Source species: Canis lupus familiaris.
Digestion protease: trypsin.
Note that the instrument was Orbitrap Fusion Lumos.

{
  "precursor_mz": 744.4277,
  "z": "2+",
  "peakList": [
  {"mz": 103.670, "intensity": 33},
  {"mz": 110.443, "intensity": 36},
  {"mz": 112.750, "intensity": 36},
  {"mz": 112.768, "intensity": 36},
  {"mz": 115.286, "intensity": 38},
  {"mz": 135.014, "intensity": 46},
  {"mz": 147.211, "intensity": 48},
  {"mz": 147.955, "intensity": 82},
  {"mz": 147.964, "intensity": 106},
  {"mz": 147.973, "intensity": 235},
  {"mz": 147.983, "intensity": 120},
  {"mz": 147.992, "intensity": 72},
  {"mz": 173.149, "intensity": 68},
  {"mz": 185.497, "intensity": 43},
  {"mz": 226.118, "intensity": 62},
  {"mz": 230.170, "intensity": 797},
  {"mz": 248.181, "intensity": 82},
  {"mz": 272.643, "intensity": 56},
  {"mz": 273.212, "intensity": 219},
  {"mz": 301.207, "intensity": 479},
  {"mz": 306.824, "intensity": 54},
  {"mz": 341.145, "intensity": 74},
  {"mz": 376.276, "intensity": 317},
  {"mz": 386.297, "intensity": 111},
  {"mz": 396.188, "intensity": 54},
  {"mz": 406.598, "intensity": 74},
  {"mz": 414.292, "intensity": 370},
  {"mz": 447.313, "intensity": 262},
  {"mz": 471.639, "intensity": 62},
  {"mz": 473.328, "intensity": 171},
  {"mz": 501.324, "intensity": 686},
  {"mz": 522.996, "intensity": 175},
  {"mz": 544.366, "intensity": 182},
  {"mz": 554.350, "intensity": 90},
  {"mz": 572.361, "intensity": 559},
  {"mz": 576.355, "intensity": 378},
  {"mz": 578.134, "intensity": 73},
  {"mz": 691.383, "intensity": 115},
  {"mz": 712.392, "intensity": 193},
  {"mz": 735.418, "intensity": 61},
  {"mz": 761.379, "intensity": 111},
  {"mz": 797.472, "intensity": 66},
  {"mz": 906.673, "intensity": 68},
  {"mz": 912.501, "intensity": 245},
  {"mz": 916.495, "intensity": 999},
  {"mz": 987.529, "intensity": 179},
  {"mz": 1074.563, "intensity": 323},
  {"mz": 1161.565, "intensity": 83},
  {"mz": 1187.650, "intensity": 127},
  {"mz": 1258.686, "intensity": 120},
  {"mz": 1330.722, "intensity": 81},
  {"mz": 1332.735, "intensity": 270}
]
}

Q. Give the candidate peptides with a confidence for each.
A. [+229.1629]-ALSAPQDEAK[+229.1629] - 99%

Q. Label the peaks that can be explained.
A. {"226.118": "internal PQ", "230.170": "whole tag", "273.212": "a1", "301.207": "b1", "341.145": "internal PQD", "376.276": "y1", "386.297": "a2", "414.292": "b2", "447.313": "y2", "473.328": "a3", "501.324": "b3", "544.366": "a4", "554.350": "b4-18", "572.361": "b4", "576.355": "y3", "691.383": "y4", "735.418": "precursor-18^2", "797.472": "b6", "912.501": "b7", "916.495": "y6", "987.529": "y7", "1074.563": "y8", "1187.650": "y9"}